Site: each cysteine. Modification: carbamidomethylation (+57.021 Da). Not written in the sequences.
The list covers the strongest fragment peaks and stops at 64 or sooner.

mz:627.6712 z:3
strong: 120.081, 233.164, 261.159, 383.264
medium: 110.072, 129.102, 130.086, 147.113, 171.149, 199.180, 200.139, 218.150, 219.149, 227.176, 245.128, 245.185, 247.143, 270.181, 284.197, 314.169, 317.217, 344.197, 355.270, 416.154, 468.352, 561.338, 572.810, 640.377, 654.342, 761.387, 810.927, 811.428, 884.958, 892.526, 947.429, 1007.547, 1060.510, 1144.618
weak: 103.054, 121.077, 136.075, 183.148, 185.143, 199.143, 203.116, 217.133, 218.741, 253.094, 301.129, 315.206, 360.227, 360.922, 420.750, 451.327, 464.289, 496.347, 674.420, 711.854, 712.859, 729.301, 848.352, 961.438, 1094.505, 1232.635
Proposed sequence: LFVVDYHDAFLPFVAK
Confidence in the match: confident, 99%
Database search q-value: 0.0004
Peak annotations:
110.072 → imm(H)
120.081 → imm(F)
129.102 → y1-H2O
130.086 → y1-NH3
136.075 → imm(Y)
147.113 → y1
171.149 → int(VV-CO)
199.143 → int(VV)
200.139 → y2-H2O
217.133 → int(PF-CO)
218.150 → y2
219.149 → int(FV-CO)
233.164 → a2
245.128 → int(PF)
247.143 → int(FV)
253.094 → int(HD)
261.159 → b2
301.129 → int(YH)
314.169 → int(VVD)
317.217 → y3
344.197 → int(PFV)
360.227 → b3
416.154 → int(DYH)
464.289 → y4
561.338 → y5
572.810 → y10 2+
654.342 → y11 2+
674.420 → y6
711.854 → y12 2+
761.387 → y13 2+
810.927 → y14 2+
811.428 → y14 2+ isotope
892.526 → y8
1007.547 → y9
1060.510 → b9
1144.618 → y10

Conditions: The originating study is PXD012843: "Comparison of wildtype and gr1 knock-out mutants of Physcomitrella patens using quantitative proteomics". Taxonomy: Physcomitrium patens. Experimental condition: material: protonema; treatment: low light; mixed genotypes: wild type background (plastid roGFP2 sensor line) and gr1 knockout. Digestion was done with trypsin. MS2 spectra: HCD, acquired on Q Exactive.